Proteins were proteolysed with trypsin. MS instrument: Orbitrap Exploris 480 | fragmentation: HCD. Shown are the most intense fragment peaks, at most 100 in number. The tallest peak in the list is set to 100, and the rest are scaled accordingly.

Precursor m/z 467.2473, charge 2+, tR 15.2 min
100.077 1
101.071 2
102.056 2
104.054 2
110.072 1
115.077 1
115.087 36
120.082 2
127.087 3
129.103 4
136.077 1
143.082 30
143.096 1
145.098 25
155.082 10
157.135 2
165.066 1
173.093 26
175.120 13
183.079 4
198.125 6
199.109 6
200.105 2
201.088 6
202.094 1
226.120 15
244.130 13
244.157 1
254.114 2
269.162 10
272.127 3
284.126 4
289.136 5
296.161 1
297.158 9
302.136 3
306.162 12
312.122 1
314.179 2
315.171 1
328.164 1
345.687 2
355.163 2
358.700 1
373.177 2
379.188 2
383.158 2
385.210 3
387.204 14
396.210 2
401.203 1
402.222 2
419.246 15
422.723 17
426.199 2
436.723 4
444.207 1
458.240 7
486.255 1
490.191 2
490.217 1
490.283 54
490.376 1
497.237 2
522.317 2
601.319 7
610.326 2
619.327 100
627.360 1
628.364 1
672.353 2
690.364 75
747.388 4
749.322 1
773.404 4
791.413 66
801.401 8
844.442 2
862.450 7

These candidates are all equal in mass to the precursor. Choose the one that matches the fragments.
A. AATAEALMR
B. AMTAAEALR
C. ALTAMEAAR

Result: A, AATAEALMR. b and y ion matches: 14 for A, 2 for B and 3 for C.

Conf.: 99%
Peak labels: immonium E = 102.056 | immonium M = 104.054 | a2 = 115.087 | b2 = 143.082 | internal AT-CO = 145.098 | internal AT-H2O = 155.082 | internal AT = 173.093 | y1 = 175.120 | internal AE-H2O = 183.079 | internal AE = 201.088 | internal AE iso1 = 202.094 | b3-H2O = 226.120 | b3 = 244.130 | internal AEA-H2O = 254.114 | internal AEA = 272.127 | internal TAE-H2O = 284.126 | y2-NH3 = 289.136 | b4-H2O = 297.158 | internal TAE = 302.136 | y2 = 306.162 | b4 = 315.171 | y6^2 = 345.687 | internal AEAL = 385.210 | y7-H2O^2 = 387.204 | y7^2 = 396.210 | y3-NH3 = 402.222 | y3 = 419.246 | y8-H2O^2 = 422.723 | b5-H2O = 426.199 | b5 = 444.207 | parent-H2O^2 = 458.240 | y4 = 490.283 | b6-H2O = 497.237 | y5-H2O = 601.319 | b7-H2O = 610.326 | y5 = 619.327 | y6-H2O = 672.353 | y6 = 690.364 | y7-H2O = 773.404 | y7 = 791.413 | y8-H2O = 844.442 | y8 = 862.450